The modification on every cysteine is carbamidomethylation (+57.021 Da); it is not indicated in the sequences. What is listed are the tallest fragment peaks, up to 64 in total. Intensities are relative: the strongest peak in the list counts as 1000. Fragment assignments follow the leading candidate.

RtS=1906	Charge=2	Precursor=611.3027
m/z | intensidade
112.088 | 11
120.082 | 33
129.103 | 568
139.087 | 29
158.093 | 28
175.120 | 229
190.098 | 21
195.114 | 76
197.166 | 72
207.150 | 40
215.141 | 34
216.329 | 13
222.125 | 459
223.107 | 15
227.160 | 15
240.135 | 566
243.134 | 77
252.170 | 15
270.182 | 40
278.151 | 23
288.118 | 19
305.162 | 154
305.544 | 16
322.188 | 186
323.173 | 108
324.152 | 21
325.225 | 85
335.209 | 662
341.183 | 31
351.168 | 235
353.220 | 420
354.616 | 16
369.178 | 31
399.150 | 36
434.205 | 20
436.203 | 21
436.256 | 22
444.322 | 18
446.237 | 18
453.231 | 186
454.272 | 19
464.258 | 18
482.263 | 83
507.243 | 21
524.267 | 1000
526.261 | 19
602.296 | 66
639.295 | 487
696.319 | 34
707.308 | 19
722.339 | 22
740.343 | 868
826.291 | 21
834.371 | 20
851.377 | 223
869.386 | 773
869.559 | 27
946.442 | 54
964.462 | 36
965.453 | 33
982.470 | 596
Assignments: y_4 = 524.267, y_6 = 740.343, y_7 = 869.386, b_3-H2O = 335.209, y_8 = 982.470, b_2 = 240.135, y_5 = 639.295, b_2-H2O = 222.125, b_3 = 353.220, y_1 = 175.120, y_7-H2O = 851.377, y_3 = 453.231, y_2 = 322.188, y_2-NH3 = 305.162, a_3 = 325.225, b_4 = 482.263, internal LE = 243.134, parent-H2O++ = 602.296, y_8-H2O = 964.462, internal LE-CO = 215.141, imm(F) = 120.082, y_8-NH3 = 965.453, y_1-NH3 = 158.093, y_4-NH3 = 507.243, y_3-NH3 = 436.203, internal TDA = 288.118, b_2-NH3 = 223.107, imm(R-NH3) = 112.088
Rank 1: [Gln->pyro-Glu]-QKLETDAMFR
ID confidence: 99%
Modified residues: cyclisation to pyroglutamate on the N-terminus; Chemical formula: C53H84N14O17S; Monoisotopic mass: 1220.5860 Da; Protein: Probable splicing factor YJU2B (YJU2B, P13994); Organism: Homo sapiens; Order not fixed by the main ion series: Q1-K2

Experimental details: Organism: Homo sapiens. Proteins were subjected to digestion with trypsin. Fragmentation by HCD.